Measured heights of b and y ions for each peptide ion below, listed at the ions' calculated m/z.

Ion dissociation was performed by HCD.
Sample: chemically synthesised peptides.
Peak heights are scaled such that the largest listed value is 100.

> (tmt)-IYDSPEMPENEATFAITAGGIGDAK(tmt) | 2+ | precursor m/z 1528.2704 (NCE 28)
	343.2543;15 = b1
	376.2757;15 = y1
	447.3128;77 = y2
	506.3176;10 = b2
	619.3613;26 = y4
	621.3445;100 = b3
	708.3766;29 = b4
	789.4668;7 = y6
	846.4882;31 = y7
	917.5254;17 = y8
	934.4719;23 = b6
	996.0178;5 = y18^2+
	1018.5731;44 = y9
	1065.5125;68 = b7
	1131.6571;18 = y10
	1174.5857;6 = y21^2+
	1202.6942;24 = y11
	1291.6078;7 = b9
	1349.7626;9 = y12
	1405.6508;5 = b10
	1450.8103;13 = y13
	1521.8474;12 = y14
	1534.6932;7 = b11
	1605.7303;8 = b12

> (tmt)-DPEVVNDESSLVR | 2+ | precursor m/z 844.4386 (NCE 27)
	175.1190;20 = y1
	274.1874;2 = y2
	345.1971;100 = b1
	387.2714;1 = y3
	442.2499;2 = b2
	474.3035;2 = y4
	561.3355;10 = y5
	571.2925;11 = b3
	670.3609;12 = b4
	672.3437;6 = y12^2+
	690.3781;26 = y6
	769.4293;10 = b5
	805.4050;3 = y7
	883.4723;3 = b6
	919.4479;8 = y8
	998.4992;19 = b7
	1018.5164;9 = y9
	1117.5848;8 = y10
	1127.5417;5 = b8
	1214.5739;2 = b9
	1301.6058;3 = b10
	1343.6802;57 = y12
	1414.6899;3 = b11
	1513.7583;6 = b12

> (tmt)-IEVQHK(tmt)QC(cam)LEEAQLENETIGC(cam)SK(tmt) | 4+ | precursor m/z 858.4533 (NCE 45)
	343.2543;18 = b1
	376.2757;33 = y1
	398.5851;8 = b6^3+
	418.7450;6 = b5^2+
	441.2713;16 = b7^3+
	463.3078;34 = y2
	472.2969;34 = b2
	494.6148;18 = b8^3+
	532.3095;14 = b9^3+
	571.3653;21 = b3
	575.3237;25 = b10^3+
	597.3740;25 = b6^2+
	618.3379;26 = b11^3+
	623.3384;25 = y3
	642.0169;12 = b12^3+
	661.4033;16 = b7^2+
	680.3599;100 = y4
	684.7031;2 = b13^3+
	699.4238;32 = b4
	741.4186;16 = b8^2+
	793.4440;21 = y5
	797.9606;9 = b9^2+
	836.4828;8 = b5
	862.4819;27 = b10^2+
	894.4916;14 = y6
	927.0032;33 = b11^2+
	962.5218;17 = b12^2+
	1023.5342;3 = y7
	1026.5510;12 = b13^2+
	1137.5771;3 = y8

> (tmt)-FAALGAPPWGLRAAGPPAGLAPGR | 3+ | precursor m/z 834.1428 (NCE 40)
	175.1190;51 = y1
	329.1932;44 = y3
	369.7165;4 = y8^2+
	377.2386;54 = b1
	400.2303;12 = y4
	418.2429;4 = y9^2+
	448.2757;59 = b2
	513.3143;5 = y5
	519.3129;76 = b3
	570.3358;11 = y6
	632.3969;33 = b4
	641.3729;4 = y7
	680.8940;7 = y15^2+
	689.4184;96 = b5
	733.9271;7 = b12^2+
	738.4257;18 = y8
	760.4555;100 = b6
	769.4457;4 = b13^2+
	773.9337;3 = y16^2+
	804.9642;3 = b14^2+
	822.4601;8 = y17^2+
	833.4750;37 = b15^2+
	835.4785;30 = y9
	870.9865;45 = y18^2+
	892.4999;38 = y10
	906.5050;14 = y19^2+
	935.0157;30 = y20^2+
	963.5370;34 = y11
	966.0463;7 = b18^2+
	991.5578;24 = y21^2+
	994.5570;24 = b19^2+
	1027.0763;17 = y22^2+
	1034.5741;39 = y12
	1051.0990;12 = b20^2+
	1062.5948;40 = y23^2+
	1086.6176;6 = b21^2+
	1163.6548;8 = b23^2+

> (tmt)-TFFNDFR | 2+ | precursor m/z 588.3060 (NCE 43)
	175.1190;27 = y1
	322.1874;100 = y2
	331.2179;17 = b1
	437.2143;1 = y3
	478.2863;17 = b2
	625.3547;8 = b3
	698.3256;2 = y5
	739.3976;5 = b4
	845.3940;2 = y6
	854.4246;15 = b5

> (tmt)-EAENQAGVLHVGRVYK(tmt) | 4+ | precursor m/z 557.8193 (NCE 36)
	359.2128;4 = b1
	363.2240;9 = y7^3+
	376.2757;26 = y1
	400.9187;2 = y8^3+
	426.2687;5 = y5^2+
	430.2499;17 = b2
	452.9486;3 = y10^3+
	475.8029;11 = y6^2+
	544.3323;29 = y7^2+
	557.3282;100 = y13^3+
	559.2925;21 = b3
	600.8744;27 = y8^2+
	624.0214;4 = y15^3+
	638.4075;2 = y3
	650.4086;9 = y9^2+
	673.3354;16 = b4
	678.9193;53 = y10^2+
	714.4379;30 = y11^2+
	778.4672;4 = y12^2+
	801.3940;8 = b5
	929.4526;9 = b7
	1028.5210;3 = b8

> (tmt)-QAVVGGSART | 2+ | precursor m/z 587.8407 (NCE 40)
	120.0655;5 = y1
	276.1666;5 = y2
	347.2037;6 = y3
	358.2288;79 = b1
	429.2659;70 = b2
	434.2358;3 = y4
	491.2572;5 = y5
	528.3343;100 = b3
	548.2787;22 = y6
	627.4027;41 = b4
	647.3471;27 = y7
	684.4242;20 = b5
	741.4457;22 = b6
	746.4155;23 = y8
	817.4526;45 = y9
	828.4777;26 = b7
	899.5148;13 = b8

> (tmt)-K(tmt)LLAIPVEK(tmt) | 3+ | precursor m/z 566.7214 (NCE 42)
	294.2177;16 = b1^2+
	350.7597;38 = b2^2+
	351.2234;5 = y4^2+
	376.2757;25 = y1
	407.3018;100 = b3^2+
	442.8203;96 = b4^2+
	499.3623;20 = b5^2+
	505.3183;40 = y2
	587.4281;9 = b1
	604.3867;21 = y3
	701.4395;64 = y4
	813.5963;14 = b3
	884.6334;16 = b4
	997.7174;5 = b5

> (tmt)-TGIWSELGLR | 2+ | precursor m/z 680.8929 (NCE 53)
	175.1190;100 = y1
	288.2030;8 = y2
	331.2179;34 = b1
	345.2245;13 = y3
	388.2393;98 = b2
	458.3085;28 = y4
	501.3234;79 = b3
	587.3511;4 = y5
	674.3832;4 = y6
	687.4027;21 = b4
	774.4348;16 = b5
	860.4625;4 = y7
	903.4774;8 = b6

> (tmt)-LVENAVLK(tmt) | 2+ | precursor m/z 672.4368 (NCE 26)
	343.2543;100 = b1
	376.2757;73 = y1
	442.3227;72 = b2
	489.3598;65 = y2
	571.3653;43 = b3
	588.4282;36 = y3
	659.4653;32 = y4
	685.4082;30 = b4
	756.4453;53 = b5
	773.5082;46 = y5
	855.5137;69 = b6
	902.5508;72 = y6
	968.5978;50 = b7
	1001.6193;96 = y7

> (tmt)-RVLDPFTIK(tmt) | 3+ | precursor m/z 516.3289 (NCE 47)
	193.6393;38 = b1^2+
	243.1735;12 = b2^2+
	299.7155;17 = b3^2+
	357.2290;100 = b4^2+
	369.2416;19 = y4^2+
	376.2757;53 = y1
	386.2713;13 = b1
	405.7554;8 = b5^2+
	479.2896;2 = b6^2+
	485.3397;7 = b2
	489.3598;23 = y2
	590.4075;21 = y3
	598.4238;8 = b3
	713.4507;20 = b4
	737.4759;5 = y4
	810.5035;1 = b5
	834.5287;8 = y5
	957.5719;1 = b6

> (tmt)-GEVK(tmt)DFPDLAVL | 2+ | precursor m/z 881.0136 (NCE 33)
	231.1703;3 = y2
	416.2343;4 = b2
	515.3027;2 = b3
	567.8316;16 = b6^2+
	616.3580;3 = b7^2+
	627.3712;2 = y6
	673.8715;87 = b8^2+
	730.4135;41 = b9^2+
	765.9321;100 = b10^2+
	774.4396;3 = y7
	815.4662;51 = b11^2+
	987.5875;8 = b5
	1134.6559;3 = b6
	1346.7356;2 = b8

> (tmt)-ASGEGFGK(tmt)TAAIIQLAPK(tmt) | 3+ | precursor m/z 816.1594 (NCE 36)
	237.1679;2 = y2^2+
	301.2073;8 = b1
	376.2757;14 = y1
	388.2393;5 = b2
	445.2608;2 = b3
	473.3285;100 = y2
	544.3656;31 = y3
	574.3034;8 = b4
	596.8400;9 = b8^2+
	631.3249;3 = b5
	647.3638;11 = b9^2+
	657.4497;15 = y4
	682.8824;24 = b10^2+
	718.4009;57 = b11^2+
	774.9429;52 = b12^2+
	778.3933;3 = b6
	785.5082;13 = y5
	831.4850;31 = b13^2+
	835.0425;2 = y12^2+
	895.5143;40 = b14^2+
	898.5923;13 = y6
	908.5767;1 = y13^2+
	937.0874;3 = y14^2+
	952.0563;17 = b15^2+
	987.5748;15 = b16^2+
	1011.6764;4 = y7
	1030.1194;2 = y16^2+
	1073.6355;4 = y17^2+
	1082.7135;3 = y8
	1153.7506;2 = y9
	1192.6726;1 = b8
	1254.7983;1 = y10
	1364.7574;1 = b10
	1435.7946;2 = b11
	1548.8787;2 = b12
	1661.9626;1 = b13
	1790.0212;1 = b14